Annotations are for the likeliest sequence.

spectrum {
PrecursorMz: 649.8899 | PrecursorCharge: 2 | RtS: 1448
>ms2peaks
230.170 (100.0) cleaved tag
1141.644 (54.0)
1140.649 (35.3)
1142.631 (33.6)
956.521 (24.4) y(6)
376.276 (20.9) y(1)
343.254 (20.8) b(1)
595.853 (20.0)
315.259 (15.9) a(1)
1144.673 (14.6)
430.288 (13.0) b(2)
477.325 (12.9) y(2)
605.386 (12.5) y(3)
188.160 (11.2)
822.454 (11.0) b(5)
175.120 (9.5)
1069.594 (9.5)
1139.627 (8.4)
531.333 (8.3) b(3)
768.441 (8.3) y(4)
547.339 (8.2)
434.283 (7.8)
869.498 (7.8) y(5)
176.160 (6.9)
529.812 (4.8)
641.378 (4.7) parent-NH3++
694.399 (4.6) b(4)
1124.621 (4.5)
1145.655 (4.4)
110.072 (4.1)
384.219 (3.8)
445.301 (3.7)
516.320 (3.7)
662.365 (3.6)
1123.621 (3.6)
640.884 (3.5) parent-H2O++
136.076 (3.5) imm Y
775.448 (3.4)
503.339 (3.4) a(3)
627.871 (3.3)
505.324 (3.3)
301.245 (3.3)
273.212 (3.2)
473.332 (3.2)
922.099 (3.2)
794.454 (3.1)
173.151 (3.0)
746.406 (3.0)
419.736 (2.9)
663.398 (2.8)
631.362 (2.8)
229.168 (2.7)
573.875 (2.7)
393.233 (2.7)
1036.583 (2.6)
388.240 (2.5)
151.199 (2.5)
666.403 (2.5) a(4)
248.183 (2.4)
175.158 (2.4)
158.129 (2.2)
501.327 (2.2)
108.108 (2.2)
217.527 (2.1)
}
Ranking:
1. [TMT6plex]-LSTYQTK[TMT6plex], probability 99%
Theoretical neutral mass: 1297.7647 Da | Backbone bonds with an ion: 6 of 6 | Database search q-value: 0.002 | From protein: Fibrinogen gamma chain (FGG, P02679) | Residues: 55-61 | Taxon: Homo sapiens | Precursor neutral mass: 1297.765 Da | Order taken from the database: none

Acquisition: The sample derives from Homo sapiens. Quantitative proteomics comparing synovial tissue from rheumatoid arthritis and osteoarthritis patients undergoing joint replacement. Patient samples were pooled into three groups per disease, TMT-labelled, combined into one multiplex and fractionated by high pH reversed phase; each run is one fraction of the mixed sample. Sample conditions: run type: fraction series; material: synovial tissue; mixed groups: rheumatoid arthritis pools and osteoarthritis pools; extract: high pH reversed-phase peptide fraction. Enzyme: trypsin. The mass spectrometer used was Q Exactive, with HCD as the fragmentation method.